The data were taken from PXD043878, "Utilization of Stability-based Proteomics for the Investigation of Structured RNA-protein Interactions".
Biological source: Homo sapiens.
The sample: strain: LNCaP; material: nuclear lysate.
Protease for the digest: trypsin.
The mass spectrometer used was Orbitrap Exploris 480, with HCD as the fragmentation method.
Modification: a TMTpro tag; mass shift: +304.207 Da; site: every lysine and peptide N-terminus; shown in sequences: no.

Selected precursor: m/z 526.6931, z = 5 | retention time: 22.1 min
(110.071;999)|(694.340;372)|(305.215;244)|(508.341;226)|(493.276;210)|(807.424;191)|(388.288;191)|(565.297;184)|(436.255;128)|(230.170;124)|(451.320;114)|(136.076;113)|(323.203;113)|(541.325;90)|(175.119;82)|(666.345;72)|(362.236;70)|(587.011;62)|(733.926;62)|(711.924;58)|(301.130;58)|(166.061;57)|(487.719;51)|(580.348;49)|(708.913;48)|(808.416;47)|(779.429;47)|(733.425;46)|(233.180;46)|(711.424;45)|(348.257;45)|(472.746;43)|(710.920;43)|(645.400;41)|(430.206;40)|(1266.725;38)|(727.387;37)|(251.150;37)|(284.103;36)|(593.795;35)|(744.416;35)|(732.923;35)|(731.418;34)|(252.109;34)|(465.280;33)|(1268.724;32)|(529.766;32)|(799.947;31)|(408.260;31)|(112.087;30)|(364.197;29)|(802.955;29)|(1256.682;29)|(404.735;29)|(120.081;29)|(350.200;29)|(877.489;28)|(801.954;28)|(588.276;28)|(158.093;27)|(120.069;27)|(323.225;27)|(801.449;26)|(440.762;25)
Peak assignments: y1 +K 451.32 | b1 +M 436.26 | b2 +E 565.30 | b3 +E 694.34 | b4 +L 807.42 | b5 2+ +H 472.75 | b6 2+ +N 529.77 | b7 2+ +Q 593.80 | a1 408.26 | a3 666.35 | a4 779.43 | internal LH 251.15 | internal HN 252.11 | immonium H 110.07 | immonium R-NH3 112.09 | whole tag 305.22
ID: MEELHNQEM(ox)QKRK
P(correct): 99%
Lower-ranked matches: none found
Mods: oxidation on M9
Chemical formula: C93[13C]21H192N26[15N]6O33S2
Theoretical neutral mass: 2628.4298 Da
Explained intensity: 49%
Backbone bonds with an ion: 8 of 12
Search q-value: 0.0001
Protein match: Splicing factor, proline- and glutamine-rich (SFPQ, P23246)
Residues: 549-561
Protein's organism: Homo sapiens
Neutral mass: 2628.429 Da